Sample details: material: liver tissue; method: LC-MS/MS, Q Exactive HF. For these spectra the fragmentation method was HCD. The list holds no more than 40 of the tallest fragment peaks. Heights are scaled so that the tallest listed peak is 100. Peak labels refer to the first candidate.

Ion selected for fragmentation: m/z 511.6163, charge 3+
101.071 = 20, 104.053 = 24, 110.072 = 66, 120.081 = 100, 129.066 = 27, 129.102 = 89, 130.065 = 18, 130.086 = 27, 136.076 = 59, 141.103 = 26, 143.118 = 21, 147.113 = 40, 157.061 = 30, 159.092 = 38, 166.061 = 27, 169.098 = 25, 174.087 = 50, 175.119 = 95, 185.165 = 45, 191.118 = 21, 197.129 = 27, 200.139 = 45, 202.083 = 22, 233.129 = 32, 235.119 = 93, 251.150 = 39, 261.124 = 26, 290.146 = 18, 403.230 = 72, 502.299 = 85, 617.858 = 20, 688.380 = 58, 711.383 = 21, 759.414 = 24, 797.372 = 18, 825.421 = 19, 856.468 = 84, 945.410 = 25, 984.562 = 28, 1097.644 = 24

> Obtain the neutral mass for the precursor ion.
Evaluating 3 × (m/z − 1.00728) gives 1531.827 Da.

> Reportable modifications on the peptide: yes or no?
No modifications to list.

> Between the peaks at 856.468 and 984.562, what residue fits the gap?
A residue mass of 128.095, that of lysine (K), matches the observed gap of 128.094.

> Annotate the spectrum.
- y1, 175.119
- y2, 290.146
- y3, 403.230
- y4, 502.299
- y5, 688.380
- y6, 759.414
- y7, 856.468
- y8, 984.562
- y9, 1097.644
- y10(2+), 617.858
- b2, 202.083
- a2, 174.087
- internal PA-28, 141.103
- internal PA, 169.098
- internal PH, 235.119
- internal HL, 251.150
- immonium H, 110.072
- immonium W, 159.092

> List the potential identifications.
1. NSPHLKPAWVLDR (secure)

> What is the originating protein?
Glycogen debranching enzyme (AGL, P35573), residues 240 to 252.